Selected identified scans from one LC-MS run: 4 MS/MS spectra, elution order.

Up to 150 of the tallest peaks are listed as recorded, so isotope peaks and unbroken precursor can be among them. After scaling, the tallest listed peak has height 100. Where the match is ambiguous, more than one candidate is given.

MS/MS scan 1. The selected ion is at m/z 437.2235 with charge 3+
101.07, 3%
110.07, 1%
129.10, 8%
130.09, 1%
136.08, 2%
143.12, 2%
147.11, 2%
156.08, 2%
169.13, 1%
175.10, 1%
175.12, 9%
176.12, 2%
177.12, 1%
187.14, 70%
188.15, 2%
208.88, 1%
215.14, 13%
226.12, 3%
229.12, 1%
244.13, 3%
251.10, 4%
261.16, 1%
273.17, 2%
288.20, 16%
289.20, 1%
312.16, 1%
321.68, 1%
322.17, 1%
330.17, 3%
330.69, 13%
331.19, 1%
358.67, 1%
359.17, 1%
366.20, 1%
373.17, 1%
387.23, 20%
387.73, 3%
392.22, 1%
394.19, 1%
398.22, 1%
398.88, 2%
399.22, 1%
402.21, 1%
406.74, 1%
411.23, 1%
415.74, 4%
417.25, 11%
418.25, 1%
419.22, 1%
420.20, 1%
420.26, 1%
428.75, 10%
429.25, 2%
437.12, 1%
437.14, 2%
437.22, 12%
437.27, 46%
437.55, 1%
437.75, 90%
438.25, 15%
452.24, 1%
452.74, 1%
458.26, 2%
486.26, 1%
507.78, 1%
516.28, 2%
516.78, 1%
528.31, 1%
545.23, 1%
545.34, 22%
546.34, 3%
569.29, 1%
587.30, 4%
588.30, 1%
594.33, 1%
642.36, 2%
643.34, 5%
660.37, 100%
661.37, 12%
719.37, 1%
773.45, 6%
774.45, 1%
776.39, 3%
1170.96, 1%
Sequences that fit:
  DYKTAHAYVNK (high, 90%)
Monoisotopic mass: 1308.6463 Da; Mass error: +1.8 ppm; Organism: Akkermansia muciniphila; Neutral mass: 1308.649 Da; Residues the ladder does not order: T4-A5, Y8-V9
Matched peaks: 437.22 = precursor(3+) | 129.10 = y1-H2O | 251.10 = a2 | 244.13 = y2-NH3 | 136.08 = immonium Y | 516.28 = y9(2+) | 147.11 = y1 | 398.88 = y10(3+) | 437.55 = precursor(3+) M+1 | 261.16 = y2 | 358.67 = b6(2+) | 594.33 = y5 | 110.07 = immonium H | 366.20 = y6(2+) | 507.78 = y9-NH3(2+) | 452.24 = y8(2+) | 394.19 = b7(2+) | 130.09 = y1-NH3
Apparently also in the isolation window: TLDKEIR/2 at m/z 437.75, with 175.12 = y1 | 215.14 = b2 | 288.20 = y2 | 330.17 = b3 | 417.25 = y3 | 458.26 = b4 | 545.34 = y4 | 587.30 = b5 | 660.37 = y5 | 773.45 = y6

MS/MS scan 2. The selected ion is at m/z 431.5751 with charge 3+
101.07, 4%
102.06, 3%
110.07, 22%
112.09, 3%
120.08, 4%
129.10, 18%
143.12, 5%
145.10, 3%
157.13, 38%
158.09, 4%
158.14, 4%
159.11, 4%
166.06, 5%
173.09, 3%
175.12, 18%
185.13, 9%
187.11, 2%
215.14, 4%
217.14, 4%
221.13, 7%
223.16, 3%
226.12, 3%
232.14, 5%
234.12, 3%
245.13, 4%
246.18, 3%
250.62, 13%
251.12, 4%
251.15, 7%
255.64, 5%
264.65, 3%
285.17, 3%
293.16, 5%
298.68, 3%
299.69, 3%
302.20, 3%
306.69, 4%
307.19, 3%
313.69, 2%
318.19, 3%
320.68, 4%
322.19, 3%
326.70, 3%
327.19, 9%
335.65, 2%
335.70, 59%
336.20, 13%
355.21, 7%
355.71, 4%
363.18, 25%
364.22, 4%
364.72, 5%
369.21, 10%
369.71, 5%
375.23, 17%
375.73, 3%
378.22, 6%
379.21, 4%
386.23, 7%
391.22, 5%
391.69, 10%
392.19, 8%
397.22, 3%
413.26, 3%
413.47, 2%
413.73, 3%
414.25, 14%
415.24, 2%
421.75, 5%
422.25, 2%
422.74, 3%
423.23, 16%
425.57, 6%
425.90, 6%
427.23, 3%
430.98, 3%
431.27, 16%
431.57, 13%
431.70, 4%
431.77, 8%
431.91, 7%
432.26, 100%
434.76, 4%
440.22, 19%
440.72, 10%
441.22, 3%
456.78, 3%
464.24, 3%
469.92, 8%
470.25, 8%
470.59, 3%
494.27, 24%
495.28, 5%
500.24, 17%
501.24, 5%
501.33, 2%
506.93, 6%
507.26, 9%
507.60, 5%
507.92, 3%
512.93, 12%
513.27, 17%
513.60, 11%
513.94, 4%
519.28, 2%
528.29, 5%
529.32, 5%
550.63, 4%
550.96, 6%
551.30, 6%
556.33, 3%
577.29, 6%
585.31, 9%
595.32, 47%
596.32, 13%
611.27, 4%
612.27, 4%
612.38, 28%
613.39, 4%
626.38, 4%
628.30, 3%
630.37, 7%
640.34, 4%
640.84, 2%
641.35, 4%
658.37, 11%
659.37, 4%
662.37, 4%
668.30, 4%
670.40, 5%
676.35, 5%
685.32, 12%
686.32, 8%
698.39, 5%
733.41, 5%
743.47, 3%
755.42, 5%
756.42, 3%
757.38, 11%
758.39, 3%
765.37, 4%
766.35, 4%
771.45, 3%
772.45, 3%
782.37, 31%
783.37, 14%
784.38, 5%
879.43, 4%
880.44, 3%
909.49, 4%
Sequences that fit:
  RQKDGITATFR (very high, 99%)
Monoisotopic mass: 1291.6997 Da; Mass error: +2.9 ppm; Organism: Akkermansia muciniphila; Neutral mass: 1291.703 Da; Residues the ladder does not order: R1-Q2
Matched peaks: 595.32 = y5 | 494.27 = y4 | 175.12 = y1 | 423.23 = y3 | 596.32 = y5 M+1 | 431.57 = precursor(3+) | 585.31 = b5 | 431.91 = precursor(3+) M+1 | 425.90 = precursor-H2O(3+) M+1 | 425.57 = precursor-H2O(3+) | 495.28 = y4 M+1 | 698.39 = b6 | 528.29 = b4 | 255.64 = b4-H2O(2+) | 293.16 = b5(2+) | 391.22 = b7-H2O(2+) | 670.40 = a6 | 120.08 = immonium F | 101.07 = immonium Q | 158.09 = y1-NH3 | 264.65 = b4(2+) | 413.26 = b3 | 112.09 = immonium R-NH3 | 427.23 = b8-NH3(2+) | 322.19 = y2 | 285.17 = b2
Apparently also in the isolation window: ALEKRPFPPGQHGMR/4 at m/z 430.98, with 185.13 = b2 | 363.18 = y3 | 500.24 = y4 | 628.30 = y5 | 685.32 = y6 | 782.37 = y7 | 879.43 = y8

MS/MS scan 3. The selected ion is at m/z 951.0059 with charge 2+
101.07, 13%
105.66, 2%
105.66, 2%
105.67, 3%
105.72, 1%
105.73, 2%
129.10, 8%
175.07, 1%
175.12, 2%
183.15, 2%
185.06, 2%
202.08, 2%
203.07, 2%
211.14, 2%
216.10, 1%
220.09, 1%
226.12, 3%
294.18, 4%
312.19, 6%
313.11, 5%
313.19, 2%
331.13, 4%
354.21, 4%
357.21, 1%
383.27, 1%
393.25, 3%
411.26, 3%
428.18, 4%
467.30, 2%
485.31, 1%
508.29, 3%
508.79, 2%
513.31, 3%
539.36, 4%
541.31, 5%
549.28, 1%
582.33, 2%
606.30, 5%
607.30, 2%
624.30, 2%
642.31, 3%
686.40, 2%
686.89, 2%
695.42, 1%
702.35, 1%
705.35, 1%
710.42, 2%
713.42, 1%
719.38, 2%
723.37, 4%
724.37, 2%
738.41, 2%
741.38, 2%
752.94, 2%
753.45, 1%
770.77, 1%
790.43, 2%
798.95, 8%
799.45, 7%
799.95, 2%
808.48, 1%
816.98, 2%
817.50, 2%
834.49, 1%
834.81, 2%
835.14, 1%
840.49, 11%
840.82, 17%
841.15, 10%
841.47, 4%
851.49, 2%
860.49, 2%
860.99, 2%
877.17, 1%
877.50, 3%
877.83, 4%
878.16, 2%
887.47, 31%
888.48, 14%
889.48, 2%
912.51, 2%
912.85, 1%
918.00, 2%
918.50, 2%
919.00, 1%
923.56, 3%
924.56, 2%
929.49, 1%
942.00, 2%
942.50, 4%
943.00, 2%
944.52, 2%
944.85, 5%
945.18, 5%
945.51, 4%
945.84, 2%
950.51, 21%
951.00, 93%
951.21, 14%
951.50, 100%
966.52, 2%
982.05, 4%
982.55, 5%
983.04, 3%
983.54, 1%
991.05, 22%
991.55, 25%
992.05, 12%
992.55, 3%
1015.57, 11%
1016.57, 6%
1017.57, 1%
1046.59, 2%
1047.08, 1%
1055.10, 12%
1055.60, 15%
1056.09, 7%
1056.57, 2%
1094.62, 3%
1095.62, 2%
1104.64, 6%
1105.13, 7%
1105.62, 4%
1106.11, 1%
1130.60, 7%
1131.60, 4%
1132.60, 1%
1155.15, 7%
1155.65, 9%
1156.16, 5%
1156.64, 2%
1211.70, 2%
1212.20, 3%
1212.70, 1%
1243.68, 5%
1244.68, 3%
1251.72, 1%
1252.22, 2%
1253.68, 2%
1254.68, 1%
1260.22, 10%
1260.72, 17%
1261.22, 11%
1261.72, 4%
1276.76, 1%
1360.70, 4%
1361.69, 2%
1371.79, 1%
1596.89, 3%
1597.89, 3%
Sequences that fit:
  VGRIDGQFVINPTNSQR (high, 90%)
Monoisotopic mass: 1899.9915 Da; Mass error: +3.0 ppm; Organism: Akkermansia muciniphila; Neutral mass: 1899.997 Da; Residues the ladder does not order: V1-D5, G6-V9, I10-N11, P12-Q16
Matched peaks: 951.50 = precursor(2+) M+1 | 951.00 = precursor(2+) | 101.07 = immonium Q | 129.10 = a2 | 541.31 = b5 | 1360.70 = y12 | 942.50 = precursor-NH3(2+) | 513.31 = a5 | 175.12 = y1 | 943.00 = precursor-NH3(2+) M+1 | 942.00 = precursor-H2O(2+) | 1361.69 = y12 M+1 | 929.49 = y8 | 702.35 = y6
Apparently also in the isolation window: DSQPLTVKPSSLPQKLDKPALGPNYR/3 at m/z 950.52, with 203.07 = b2 | 331.13 = b3 | 428.18 = b4 | 549.28 = y4 | 606.30 = y5 | 642.31 = b6 | 719.38 = y6 | 741.38 = b7 | 790.43 = y7 | 887.47 = y8 | 966.52 = b9 | 1015.57 = y9 | 1130.60 = y10 | 1243.68 = y11 | 1253.68 = b12 | 1596.89 = y14

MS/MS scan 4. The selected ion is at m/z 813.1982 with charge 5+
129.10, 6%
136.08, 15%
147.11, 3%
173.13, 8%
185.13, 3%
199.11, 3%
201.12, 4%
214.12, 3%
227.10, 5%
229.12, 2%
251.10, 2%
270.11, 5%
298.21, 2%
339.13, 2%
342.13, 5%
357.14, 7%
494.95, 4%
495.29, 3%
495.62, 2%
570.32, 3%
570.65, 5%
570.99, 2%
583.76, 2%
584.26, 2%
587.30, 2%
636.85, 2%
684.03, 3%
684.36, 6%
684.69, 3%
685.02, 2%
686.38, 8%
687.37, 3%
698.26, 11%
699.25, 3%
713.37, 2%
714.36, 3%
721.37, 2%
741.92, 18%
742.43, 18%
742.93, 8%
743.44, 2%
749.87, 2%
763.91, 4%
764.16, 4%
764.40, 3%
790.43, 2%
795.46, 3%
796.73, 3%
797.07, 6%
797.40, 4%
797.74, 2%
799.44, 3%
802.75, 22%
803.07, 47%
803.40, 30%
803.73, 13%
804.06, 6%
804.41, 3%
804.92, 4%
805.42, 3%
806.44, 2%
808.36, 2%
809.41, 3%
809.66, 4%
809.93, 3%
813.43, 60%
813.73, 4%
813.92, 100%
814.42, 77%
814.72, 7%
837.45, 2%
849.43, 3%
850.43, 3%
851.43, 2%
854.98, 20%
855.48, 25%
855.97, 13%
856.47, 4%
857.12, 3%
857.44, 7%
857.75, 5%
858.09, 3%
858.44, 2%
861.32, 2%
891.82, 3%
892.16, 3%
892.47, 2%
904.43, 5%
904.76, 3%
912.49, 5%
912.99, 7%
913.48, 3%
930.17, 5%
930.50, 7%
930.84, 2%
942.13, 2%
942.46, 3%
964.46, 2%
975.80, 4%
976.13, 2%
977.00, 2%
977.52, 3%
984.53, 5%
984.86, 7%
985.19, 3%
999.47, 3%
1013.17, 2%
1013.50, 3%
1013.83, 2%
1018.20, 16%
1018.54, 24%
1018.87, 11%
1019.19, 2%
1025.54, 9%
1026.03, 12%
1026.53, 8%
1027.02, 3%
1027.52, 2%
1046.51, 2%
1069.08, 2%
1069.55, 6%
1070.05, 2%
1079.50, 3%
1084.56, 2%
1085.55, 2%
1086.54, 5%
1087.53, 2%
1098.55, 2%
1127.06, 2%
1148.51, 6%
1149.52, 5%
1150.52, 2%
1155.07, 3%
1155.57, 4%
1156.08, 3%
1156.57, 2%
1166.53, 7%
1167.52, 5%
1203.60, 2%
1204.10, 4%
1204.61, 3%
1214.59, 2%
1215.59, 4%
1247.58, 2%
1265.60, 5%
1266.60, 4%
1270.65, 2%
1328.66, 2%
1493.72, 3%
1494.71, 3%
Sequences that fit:
  KLDETVYDDSVLDYPGDSPEDPEPLLIHRESYNLK (very high, 99%)
Monoisotopic mass: 4060.9430 Da; Mass error: +2.9 ppm; Organism: Akkermansia muciniphila; Neutral mass: 4060.955 Da; Residues the ladder does not order: K1-T5, L12-D13, G16-S18, P24-L25, L26-L34
Matched peaks: 855.48 = y14(2+) M+1 | 802.75 = y21(3+) | 854.98 = y14(2+) | 741.92 = y12(2+) | 742.43 = y12(2+) M+1 | 136.08 = immonium Y | 855.97 = y14(2+) M+2 | 1026.03 = y17(2+) M+1 | 1025.54 = y17(2+) | 686.38 = b6 | 1026.53 = y17(2+) M+2 | 742.93 = y12(2+) M+2 | 1166.53 = b10 | 357.14 = int PGDS | 912.99 = y15(2+) M+1 | 129.10 = y1-H2O | 684.36 = y17(3+) M+1 | 1148.51 = b10-H2O | 342.13 = int PED | 1265.60 = b11 | 912.49 = y15(2+) | 1149.52 = b10-H2O M+1 | 570.65 = y14(3+) M+1 | 270.11 = int PGD | 1204.10 = y21(2+) M+1 | 1266.60 = b11 M+1 | 856.47 = y14(2+) M+3 | 1155.57 = y20(2+) M+1 | 494.95 = y12(3+) | 1156.08 = y20(2+) M+2 | 684.03 = y17(3+) | 570.32 = y14(3+) | 1493.72 = b13 | 1079.50 = b9 | 684.69 = y17(3+) M+2 | 495.29 = y12(3+) M+1 | 849.43 = b7 | 687.37 = b6 M+1 | 1155.07 = y20(2+) | 1204.61 = y21(2+) M+2 | 147.11 = y1 | 570.99 = y14(3+) M+2 | 583.76 = b10(2+) | 806.44 = y13(2+) | 584.26 = b10(2+) M+1 | 1247.58 = b11-H2O | 1203.60 = y21(2+) | 1150.52 = b10-H2O M+2 | 892.47 = y7-NH3 | 685.02 = y17(3+) M+3 | 636.85 = y10(2+) | 977.00 = y16(2+) | 1156.57 = y20(2+) M+3 | 587.30 = b5 | 964.46 = b8

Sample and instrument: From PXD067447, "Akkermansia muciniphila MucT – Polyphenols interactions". Sample source (organism): Akkermansia muciniphila ATCC BAA-835. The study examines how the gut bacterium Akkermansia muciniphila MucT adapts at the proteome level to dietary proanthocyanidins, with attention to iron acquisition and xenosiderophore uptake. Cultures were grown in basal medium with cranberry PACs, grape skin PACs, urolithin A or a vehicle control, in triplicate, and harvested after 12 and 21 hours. Experimental condition: strain: MucT (ATCC BAA-835); material: cells; medium: basal medium; treatment: vehicle control; time: 12 h. Cleaved with trypsin. MS2 spectra: HCD, acquired on Orbitrap Exploris 480.